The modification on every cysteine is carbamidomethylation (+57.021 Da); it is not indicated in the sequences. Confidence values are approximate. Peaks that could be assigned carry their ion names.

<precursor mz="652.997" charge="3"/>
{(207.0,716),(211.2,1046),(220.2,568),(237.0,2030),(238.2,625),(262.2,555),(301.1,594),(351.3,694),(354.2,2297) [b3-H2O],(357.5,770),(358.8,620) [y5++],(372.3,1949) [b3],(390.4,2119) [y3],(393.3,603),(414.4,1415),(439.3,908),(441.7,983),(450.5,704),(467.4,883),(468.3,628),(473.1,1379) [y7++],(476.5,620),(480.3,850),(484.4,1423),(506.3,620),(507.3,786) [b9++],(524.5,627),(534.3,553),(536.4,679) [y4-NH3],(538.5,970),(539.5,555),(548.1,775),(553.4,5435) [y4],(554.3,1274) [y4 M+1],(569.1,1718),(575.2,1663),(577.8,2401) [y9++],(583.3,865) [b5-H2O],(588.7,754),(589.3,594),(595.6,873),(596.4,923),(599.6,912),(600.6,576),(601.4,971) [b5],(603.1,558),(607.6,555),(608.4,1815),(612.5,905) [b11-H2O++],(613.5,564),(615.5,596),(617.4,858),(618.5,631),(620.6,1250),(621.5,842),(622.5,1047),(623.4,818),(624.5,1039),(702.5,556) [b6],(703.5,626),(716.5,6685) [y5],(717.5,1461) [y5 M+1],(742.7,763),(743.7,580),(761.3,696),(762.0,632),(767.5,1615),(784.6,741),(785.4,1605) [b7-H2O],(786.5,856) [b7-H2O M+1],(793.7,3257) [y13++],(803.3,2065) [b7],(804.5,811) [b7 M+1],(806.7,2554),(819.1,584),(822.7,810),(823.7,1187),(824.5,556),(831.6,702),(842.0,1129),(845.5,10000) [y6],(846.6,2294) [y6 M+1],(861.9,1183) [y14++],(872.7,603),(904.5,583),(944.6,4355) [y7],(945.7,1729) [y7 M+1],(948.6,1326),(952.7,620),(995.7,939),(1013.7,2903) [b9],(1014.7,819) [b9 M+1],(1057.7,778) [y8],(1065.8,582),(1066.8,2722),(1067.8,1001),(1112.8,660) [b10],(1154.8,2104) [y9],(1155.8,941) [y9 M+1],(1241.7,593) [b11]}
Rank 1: AYHTQTTPLVEYYSKR [0.99]
Modifications: none
Elemental formula: C89H133N23O27
Monoisotopic mass: 1955.9741 Da
Share of listed intensity explained: 53%
Backbone bonds with an ion: 11 of 15
Protein's organism: Ovis aries
Precursor neutral mass: 1955.969 Da

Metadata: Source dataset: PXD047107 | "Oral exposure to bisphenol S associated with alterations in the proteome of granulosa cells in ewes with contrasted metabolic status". Species: Ovis aries. Sample conditions: strain: Ile-de-France; material: granulosa cells from preovulatory follicles; fraction: gel band 3. The enzyme used for digestion was trypsin. Instrument = LTQ Orbitrap Velos. Fragment masses are of low resolution, good to about 0.5 m/z.